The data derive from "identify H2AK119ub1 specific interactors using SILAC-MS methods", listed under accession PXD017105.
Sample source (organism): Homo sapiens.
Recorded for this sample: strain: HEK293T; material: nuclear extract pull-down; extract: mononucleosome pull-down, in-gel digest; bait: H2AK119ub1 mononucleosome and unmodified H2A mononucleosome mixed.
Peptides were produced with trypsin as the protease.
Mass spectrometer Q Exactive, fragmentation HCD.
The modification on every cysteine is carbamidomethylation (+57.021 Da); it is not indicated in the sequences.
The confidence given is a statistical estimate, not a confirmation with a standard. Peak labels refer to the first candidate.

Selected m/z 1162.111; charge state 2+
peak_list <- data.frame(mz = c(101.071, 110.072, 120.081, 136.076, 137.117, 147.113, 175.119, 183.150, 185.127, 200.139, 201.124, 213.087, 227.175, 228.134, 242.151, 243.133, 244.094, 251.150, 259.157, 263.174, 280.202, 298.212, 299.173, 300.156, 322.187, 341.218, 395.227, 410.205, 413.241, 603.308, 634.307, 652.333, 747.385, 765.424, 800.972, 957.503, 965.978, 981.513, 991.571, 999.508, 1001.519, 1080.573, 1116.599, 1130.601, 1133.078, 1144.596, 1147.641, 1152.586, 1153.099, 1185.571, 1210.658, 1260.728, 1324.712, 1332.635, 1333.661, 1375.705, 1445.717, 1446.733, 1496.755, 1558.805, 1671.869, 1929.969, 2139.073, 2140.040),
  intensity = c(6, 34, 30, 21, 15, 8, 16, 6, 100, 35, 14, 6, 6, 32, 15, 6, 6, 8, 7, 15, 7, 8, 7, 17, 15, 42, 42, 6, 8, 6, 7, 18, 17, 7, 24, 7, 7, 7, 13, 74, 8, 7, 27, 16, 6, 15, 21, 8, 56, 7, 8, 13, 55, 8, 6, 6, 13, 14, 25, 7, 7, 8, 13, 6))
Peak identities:
y1 +R[Label:13C(6)15N(4)] 185.13
y2 +H 322.19
y7 999.51
y9 +AD 1185.57
y10 +F 1332.64
y11 +L 1445.72
y12 +I 1558.81
y13 +L 1671.87
b2 +LR[Label:13C(6)15N(4)] 280.20
b3 +D 395.23
b5 +QE 652.33
b6 +L 765.42
b8 +IL 991.57
b11 +FAD 1324.71
b16++ 1001.52
b17 +H 2139.07
b2-NH3 263.17
b5-H2O 634.31
p-H2O++ 1153.10
int LI 227.18
int EL 243.13
int DQ 244.09
int ADL 300.16
int R[Label:13C(6)15N(4)]DQ 410.21
int ADLL 413.24
imm Q 101.07
imm H 110.07
imm F 120.08
imm Y 136.08
y11 isotope 1446.73
Hits: {"LR[Label:13C(6)15N(4)]DQELILFADLLCQYHR[Label:13C(6)15N(4)]": 0.99}
Elemental formula: C91[13C]12H163N21[15N]8O29S
Calculated monoisotopic mass: 2322.2058 Da
Cleavages seen: 10 of 17
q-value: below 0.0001
Observed mass: 2322.207 Da
Order taken from the database: L1-R2, Q4-E5, A10-D11, L12-Y16